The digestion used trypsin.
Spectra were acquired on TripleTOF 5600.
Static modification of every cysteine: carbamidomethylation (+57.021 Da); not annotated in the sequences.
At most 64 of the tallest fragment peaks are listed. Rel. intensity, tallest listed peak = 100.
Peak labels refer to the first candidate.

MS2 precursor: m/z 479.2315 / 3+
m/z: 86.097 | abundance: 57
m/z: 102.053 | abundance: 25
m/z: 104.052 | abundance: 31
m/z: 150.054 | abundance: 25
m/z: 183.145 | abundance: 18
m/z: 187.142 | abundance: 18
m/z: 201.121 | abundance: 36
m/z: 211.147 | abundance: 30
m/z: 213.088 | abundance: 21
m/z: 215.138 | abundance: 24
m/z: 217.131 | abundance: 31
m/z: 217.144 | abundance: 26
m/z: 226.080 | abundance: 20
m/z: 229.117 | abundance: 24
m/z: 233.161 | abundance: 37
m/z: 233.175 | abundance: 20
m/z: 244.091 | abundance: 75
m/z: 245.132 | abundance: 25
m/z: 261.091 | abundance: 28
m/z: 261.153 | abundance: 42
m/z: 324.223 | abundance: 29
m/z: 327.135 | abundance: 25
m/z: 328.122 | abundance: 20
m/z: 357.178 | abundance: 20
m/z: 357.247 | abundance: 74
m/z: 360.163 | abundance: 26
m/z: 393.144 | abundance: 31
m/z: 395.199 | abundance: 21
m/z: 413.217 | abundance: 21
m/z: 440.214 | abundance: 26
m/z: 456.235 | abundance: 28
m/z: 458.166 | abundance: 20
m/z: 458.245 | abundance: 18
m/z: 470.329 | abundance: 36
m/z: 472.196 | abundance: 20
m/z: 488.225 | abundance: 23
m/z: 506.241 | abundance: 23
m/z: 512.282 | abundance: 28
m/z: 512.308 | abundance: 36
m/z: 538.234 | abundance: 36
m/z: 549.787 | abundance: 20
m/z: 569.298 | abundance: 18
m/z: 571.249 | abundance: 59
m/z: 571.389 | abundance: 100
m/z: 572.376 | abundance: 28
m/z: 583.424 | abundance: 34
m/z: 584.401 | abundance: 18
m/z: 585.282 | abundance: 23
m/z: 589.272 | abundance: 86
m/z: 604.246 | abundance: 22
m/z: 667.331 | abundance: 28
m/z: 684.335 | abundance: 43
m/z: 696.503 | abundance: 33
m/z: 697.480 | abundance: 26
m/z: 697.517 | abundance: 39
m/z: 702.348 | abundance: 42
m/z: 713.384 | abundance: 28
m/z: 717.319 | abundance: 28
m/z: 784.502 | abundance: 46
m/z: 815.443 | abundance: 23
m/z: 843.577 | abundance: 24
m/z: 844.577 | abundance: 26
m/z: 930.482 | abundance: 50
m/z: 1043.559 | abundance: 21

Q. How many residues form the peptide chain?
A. 12 residues long.

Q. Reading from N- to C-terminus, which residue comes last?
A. Methionine, i.e. M.

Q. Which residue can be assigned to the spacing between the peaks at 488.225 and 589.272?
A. The match is threonine (T): gap 101.047, residue mass 101.048.

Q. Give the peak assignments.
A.
y3	393.144
y4	506.241
b2	245.132
b3	360.163
b4	488.225
b5	589.272
b6	702.348
b7	815.443
b8	930.482
b9	1043.559
y2-H2O	261.091
y5-NH3	604.246
y6-NH3	717.319
b5-H2O	571.249
b6-H2O	684.335
int. LDQ	357.178
L/I immonium	86.097
M immonium	104.052

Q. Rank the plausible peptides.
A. MLDQTLLDLNEM
How sure: very strong

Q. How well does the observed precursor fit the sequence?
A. Using the theoretical m/z of 479.2318, one obtains an error of -0.5 ppm.

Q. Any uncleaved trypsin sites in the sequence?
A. None were missed.

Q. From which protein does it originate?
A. Isoform 2 of Tropomyosin alpha-3 chain (TPM3, P06753-2), residues 237 to 248.

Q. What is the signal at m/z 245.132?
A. m/z 245.132: b2, the first 2 residues (ML), charge 1+.